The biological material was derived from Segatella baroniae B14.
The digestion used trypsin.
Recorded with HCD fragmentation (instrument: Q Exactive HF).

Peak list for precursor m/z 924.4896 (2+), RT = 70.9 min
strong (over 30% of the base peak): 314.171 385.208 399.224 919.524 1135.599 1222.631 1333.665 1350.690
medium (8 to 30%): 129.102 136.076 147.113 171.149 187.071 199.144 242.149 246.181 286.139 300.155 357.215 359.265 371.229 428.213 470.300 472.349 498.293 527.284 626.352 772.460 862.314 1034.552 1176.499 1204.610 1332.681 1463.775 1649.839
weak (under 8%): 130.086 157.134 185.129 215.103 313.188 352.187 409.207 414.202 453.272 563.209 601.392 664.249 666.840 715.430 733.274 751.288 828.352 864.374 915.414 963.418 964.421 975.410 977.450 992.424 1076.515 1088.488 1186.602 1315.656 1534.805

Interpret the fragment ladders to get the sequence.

Given a precursor m/z of 924.4896 and a charge of 2+, the neutral mass equals 1846.965 Da.

In the y series, reading runs from the C-terminus and begins at water plus a proton (19.018):
y1 147.113: +128.095 = K
y2 246.181: +99.068 = V
y3 359.265: +113.084 = L/I
y4 472.349: +113.084 = L/I
y5 601.392: +129.043 = E
y6 715.430: +114.038 = N
y7 772.460: +57.030 = G
y8 919.524: +147.064 = F
y9 1034.552: +115.028 = D
y10 1135.599: +101.047 = T
y11 1222.631: +87.032 = S
y12 1350.690: +128.059 = Q
y13 1463.775: +113.085 = L/I
y14 1534.805: +71.030 = A
y15 1649.839: +115.034 = D
Delta (MH+ - last y): 198.13 = tentatively V + V

Starting from a proton (1.007), the b series reads from the N-terminus:
b2 199.144: +198.137 = tentatively V + V
b3 314.171: +115.027 = D
b4 385.208: +71.037 = A
b5 498.293: +113.085 = L/I
b6 626.352: +128.059 = Q

These steps get as far as <198.137>DALQSTDFGNELLVK, leaving the gaps open. Read L as L or I.

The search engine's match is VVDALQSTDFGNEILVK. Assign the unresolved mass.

- VV: calculated 198.137, observed 198.137
Whole peptide: calculated 1846.968 Da, measured 1846.965.

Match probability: 0.99
Peak identities:
1222.631: y11
314.171: b3
1333.665: y12-NH3
385.208: b4
1350.690: y12
399.224: internal VDAL
1135.599: y10
919.524: y8
300.155: internal DAL
286.139: internal VDA
1034.552: y9
772.460: y7
171.149: a2
1463.775: y13
498.293: b5
359.265: y3
199.144: b2
1332.681: y12-H2O
472.349: y4
147.113: y1
357.215: a4
470.300: a5
1649.839: y15
246.181: y2
1204.610: y11-H2O
242.149: internal LQ
626.352: b6
187.071: internal DA
428.213: internal DALQ
129.102: y1-H2O
715.430: y6
130.086: y1-NH3
1534.805: y14
601.392: y5
313.188: internal ALQ
666.840: y12-H2O++
185.129: internal AL
215.103: internal VD
157.134: internal AL-CO